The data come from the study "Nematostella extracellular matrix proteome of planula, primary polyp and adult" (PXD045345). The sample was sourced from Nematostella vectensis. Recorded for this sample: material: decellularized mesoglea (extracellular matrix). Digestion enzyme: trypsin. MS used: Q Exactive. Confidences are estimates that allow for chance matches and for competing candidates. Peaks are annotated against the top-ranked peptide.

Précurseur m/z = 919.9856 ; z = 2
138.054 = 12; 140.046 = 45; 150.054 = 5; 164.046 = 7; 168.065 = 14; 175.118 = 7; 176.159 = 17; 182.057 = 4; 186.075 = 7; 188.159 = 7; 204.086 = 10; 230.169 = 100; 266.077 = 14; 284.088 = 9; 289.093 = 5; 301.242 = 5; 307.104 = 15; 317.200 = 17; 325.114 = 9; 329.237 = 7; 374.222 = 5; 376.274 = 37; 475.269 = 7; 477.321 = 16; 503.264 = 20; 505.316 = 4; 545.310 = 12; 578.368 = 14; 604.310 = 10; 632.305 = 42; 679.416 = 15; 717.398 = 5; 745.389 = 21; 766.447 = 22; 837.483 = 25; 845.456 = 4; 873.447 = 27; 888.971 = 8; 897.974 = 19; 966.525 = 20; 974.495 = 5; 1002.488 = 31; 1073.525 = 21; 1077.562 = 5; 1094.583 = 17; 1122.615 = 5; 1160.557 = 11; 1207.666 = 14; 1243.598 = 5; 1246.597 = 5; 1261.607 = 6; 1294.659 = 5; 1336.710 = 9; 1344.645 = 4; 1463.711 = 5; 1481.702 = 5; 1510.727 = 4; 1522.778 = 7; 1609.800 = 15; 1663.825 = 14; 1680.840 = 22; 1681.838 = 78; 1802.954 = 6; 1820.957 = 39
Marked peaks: y1 +K(+229.16) (376.274) | y2 +T (477.321) | y3 +T (578.368) | y4 +T (679.416) | y5 +S (766.447) | y6 +A (837.483) | y7 +E (966.525) | y8 +Q (1094.583) | y9 +L (1207.666) | y10 +E (1336.710) | y12 +GE (1522.778) | b1 +(+229.16)-S (317.200) | b2 +G (374.222) | b3 +E (503.264) | b4 +E (632.305) | b5 +L (745.389) | b6 +Q (873.447) | b7 +E (1002.488) | b8 +A (1073.525) | b9 +S (1160.557) | b10 +T (1261.607) | b12 +TT (1463.711) | y8-NH3 (1077.562) | b10-H2O (1243.598) | b11-H2O (1344.645) | a3 (475.269) | a4 (604.310) | a5 (717.398) | a6 (845.456) | a7 (974.495) | intact tag (230.169)
Peptide: (+229.16)-SGEELQEASTTTK(+229.16)
ID confidence: 0.99
Modifications: a TMT 6/10/11-plex tag on the N-terminus and a TMT 6/10/11-plex tag on K13
Molecular formula: C71[13C]8H133N17[15N]2O30
Theoretical neutral mass: 1837.9675 Da
Precursor error: -5.9 ppm
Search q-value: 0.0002
Organism: Nematostella vectensis
Neutral mass: 1837.957 Da
Residues whose order the peaks leave open: none